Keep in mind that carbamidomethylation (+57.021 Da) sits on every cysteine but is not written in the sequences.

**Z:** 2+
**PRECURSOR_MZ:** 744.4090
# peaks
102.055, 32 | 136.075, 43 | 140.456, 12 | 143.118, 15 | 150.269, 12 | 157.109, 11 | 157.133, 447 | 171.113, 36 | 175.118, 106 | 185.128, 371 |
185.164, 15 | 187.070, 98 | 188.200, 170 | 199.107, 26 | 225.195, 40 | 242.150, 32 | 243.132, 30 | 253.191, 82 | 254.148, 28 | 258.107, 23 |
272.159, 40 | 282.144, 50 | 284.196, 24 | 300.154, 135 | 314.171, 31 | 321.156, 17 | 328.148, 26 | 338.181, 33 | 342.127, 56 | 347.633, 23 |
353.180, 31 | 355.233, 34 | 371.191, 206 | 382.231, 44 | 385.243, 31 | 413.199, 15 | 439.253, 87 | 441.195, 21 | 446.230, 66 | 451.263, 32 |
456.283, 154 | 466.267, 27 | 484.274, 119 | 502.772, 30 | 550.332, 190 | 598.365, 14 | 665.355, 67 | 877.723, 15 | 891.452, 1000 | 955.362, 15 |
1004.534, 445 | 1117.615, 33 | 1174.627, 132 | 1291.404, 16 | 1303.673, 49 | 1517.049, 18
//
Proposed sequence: ALEGILPEDVLYR (0.99)
Modified residues: none
Elemental formula: C68H110N16O21
Calculated monoisotopic mass: 1486.8031 Da
Error: +0.2 ppm
Matched intensity: 80%
Backbone bonds with an ion: 10 of 12
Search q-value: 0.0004
Measured neutral mass: 1486.803 Da
Order taken from the database: A1-L2, P7-E8
Labelled peaks:
  891.452 y7
  157.133 a2
  1004.534 y8
  185.128 b2
  371.191 b4
  550.332 y4
  300.154 int. LEG
  1174.627 y10
  484.274 b5
  175.118 y1
  187.070 int. EG
  665.355 y5
  446.230 y7²⁺
  342.127 int. PED
  282.144 int. LEG-H2O
  1303.673 y11
  136.075 imm(Y)
  171.113 int. GI
  1117.615 y9
  338.181 y2
  102.055 imm(E)
  451.263 y3
  353.180 b4-H2O
  314.171 b3
  243.132 int. LE
  502.772 y8²⁺
  466.267 b5-H2O
  284.196 int. GIL
  441.195 int. PEDV
  321.156 y2-NH3
  143.118 int. GI-CO
  157.109 y1-H2O

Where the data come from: Protein cleavage by trypsin. The spectra were recorded on Q Exactive. Where isotope peaks gave a fragment's charge, it was converted to its singly charged m/z.